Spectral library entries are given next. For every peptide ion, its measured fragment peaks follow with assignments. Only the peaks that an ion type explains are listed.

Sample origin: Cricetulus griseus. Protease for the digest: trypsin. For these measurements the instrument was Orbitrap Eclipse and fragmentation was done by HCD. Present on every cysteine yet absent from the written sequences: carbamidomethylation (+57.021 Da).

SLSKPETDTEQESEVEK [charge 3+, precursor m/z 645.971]
<pre>
<mz>173.128</mz><i>100</i> "a2"
<mz>720.339</mz><i>38</i> "y6"
<mz>848.396</mz><i>34</i> "y7"
<mz>201.123</mz><i>30</i> "b2"
<mz>591.298</mz><i>27</i> "y5"
<mz>831.369</mz><i>25</i> "y7-17"
<mz>858.418</mz><i>19</i> "b8"
<mz>868.400</mz><i>18</i> "y15^2"
<mz>760.836</mz><i>17</i> "y13^2"
<mz>489.224</mz><i>16</i> "y8^2"
<mz>977.433</mz><i>13</i> "y8"
<mz>859.397</mz><i>13</i> "y15-18^2"
<mz>276.153</mz><i>12</i> "y2"
<mz>859.886</mz><i>12</i> "y15-17^2"
<mz>959.446</mz><i>11</i> "y8-18"
<mz>375.224</mz><i>11</i> "y3"
<mz>942.441</mz><i>9</i> "b9-17"
<mz>1088.516</mz><i>9</i> "b10"
<mz>415.697</mz><i>8</i> "y7-18^2"
<mz>941.450</mz><i>8</i> "b9-18"
<mz>443.177</mz><i>8</i> "PETD internal"
<mz>258.145</mz><i>8</i> "y2-18"
<mz>752.325</mz><i>8</i> "y13-17^2"
<mz>1520.664</mz><i>8</i> "y13"
<mz>702.321</mz><i>7</i> "y6-18"
<mz>504.267</mz><i>7</i> "y4"
<mz>471.236</mz><i>6</i> "b9-18^2"
</pre>
Confidence: 99%

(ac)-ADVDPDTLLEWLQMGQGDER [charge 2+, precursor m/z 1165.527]
<pre>
<mz>1219.548</mz><i>100</i> "y10"
<mz>661.293</mz><i>65</i> "y6"
<mz>1461.675</mz><i>65</i> "y12"
<mz>1033.465</mz><i>63</i> "y9"
<mz>920.379</mz><i>63</i> "y8"
<mz>851.379</mz><i>57</i> "b8-18"
<mz>304.160</mz><i>53</i> "y2"
<mz>792.323</mz><i>53</i> "y7"
<mz>1348.591</mz><i>47</i> "y11"
<mz>314.136</mz><i>46</i> "PDT internal"
<mz>1887.875</mz><i>42</i> "y16"
<mz>669.344</mz><i>36</i> "PDTLLE internal"
<mz>1574.776</mz><i>30</i> "y13"
<mz>604.275</mz><i>29</i> "y5"
</pre>
Confidence: 99%

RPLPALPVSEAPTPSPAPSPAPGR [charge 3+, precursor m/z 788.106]
<pre>
<mz>1131.650</mz><i>100</i> "b11"
<mz>1033.540</mz><i>87</i> "y11"
<mz>1231.640</mz><i>78</i> "y13"
<mz>648.418</mz><i>63</i> "b6"
<mz>517.273</mz><i>62</i> "y11^2"
<mz>849.457</mz><i>58</i> "y9"
<mz>681.365</mz><i>50</i> "y7"
<mz>425.232</mz><i>41</i> "y9^2"
<mz>1329.751</mz><i>36</i> "b13"
<mz>1060.607</mz><i>34</i> "b10"
<mz>341.187</mz><i>29</i> "y7^2"
<mz>521.803</mz><i>24</i> "b10-18^2"
<mz>616.320</mz><i>24</i> "y13^2"
<mz>1103.657</mz><i>23</i> "a11"
<mz>373.238</mz><i>20</i> "b7^2"
<mz>199.107</mz><i>18</i> "PT internal"
<mz>497.279</mz><i>16</i> "y5"
<mz>936.486</mz><i>15</i> "y10"
<mz>607.315</mz><i>14</i> "y13-18^2"
<mz>353.182</mz><i>14</i> "PSPA internal"
<mz>266.150</mz><i>13</i> "PAP internal"
<mz>171.113</mz><i>13</i> "PT-28 internal"
<mz>185.091</mz><i>13</i> "PS internal"
<mz>329.191</mz><i>11</i> "y3"
<mz>457.281</mz><i>11</i> "b9-18^2"
<mz>1134.575</mz><i>11</i> "y12"
<mz>175.118</mz><i>11</i> "y1"
<mz>169.096</mz><i>10</i> "PA internal"
<mz>1301.747</mz><i>10</i> "a13"
<mz>530.806</mz><i>10</i> "b10^2"
<mz>197.127</mz><i>9</i> "PV internal"
<mz>422.772</mz><i>9</i> "b8^2"
<mz>217.080</mz><i>9</i> "SE internal"
<mz>1213.633</mz><i>9</i> "y13-18"
<mz>656.860</mz><i>9</i> "b13-17^2"
<mz>931.571</mz><i>8</i> "b9"
<mz>651.841</mz><i>8</i> "y14^2"
</pre>
Confidence: 90%